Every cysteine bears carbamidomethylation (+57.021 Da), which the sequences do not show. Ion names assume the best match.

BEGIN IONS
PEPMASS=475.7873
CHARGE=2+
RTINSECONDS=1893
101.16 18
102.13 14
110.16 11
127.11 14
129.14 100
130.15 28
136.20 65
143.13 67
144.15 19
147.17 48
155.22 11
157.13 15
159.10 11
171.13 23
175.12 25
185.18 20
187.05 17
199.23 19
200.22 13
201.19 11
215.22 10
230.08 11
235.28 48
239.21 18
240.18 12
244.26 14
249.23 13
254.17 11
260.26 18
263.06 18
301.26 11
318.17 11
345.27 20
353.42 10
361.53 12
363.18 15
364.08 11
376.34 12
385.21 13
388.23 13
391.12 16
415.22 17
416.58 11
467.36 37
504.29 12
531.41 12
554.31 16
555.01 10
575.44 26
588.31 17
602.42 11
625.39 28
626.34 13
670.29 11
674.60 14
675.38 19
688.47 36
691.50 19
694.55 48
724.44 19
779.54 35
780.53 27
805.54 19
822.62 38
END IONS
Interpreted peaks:
ion	m/z
y1	147.17
y2	260.26
y5	531.41
y6	694.55
y7	822.62
b6	691.50
y1-18	129.14
b2-18	239.21
a1	101.16
Y immonium	136.20
Proposed peptides:
1) KQYASLLK	99%
Modified residues: none
Elemental formula: C44H75N11O12
Theoretical neutral mass: 949.5597 Da
Share of listed intensity explained: 28%
Backbone bonds with an ion: 5 of 7
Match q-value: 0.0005
Protein match: Small ribosomal subunit protein uS3 (rpsC, Q9RXJ6)
Residues: 27-34
Taxon: Deinococcus radiodurans
Observed mass: 949.560 Da

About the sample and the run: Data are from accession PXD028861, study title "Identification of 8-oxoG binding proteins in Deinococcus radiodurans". The sample analysed here came from Deinococcus radiodurans R1 = ATCC 13939 = DSM 20539. The sample: strain: R1 (ATCC 13939); material: whole-cell lysate; genotype: wild type; treatment: 8-oxoG-modified RNA bait; medium: TGY; time: harvested at OD600 0.8; extract: RNA affinity pull-down eluate. Enzyme: trypsin. Fragmented using HCD. Fragments were measured at unit resolution, so match them within 0.5 m/z.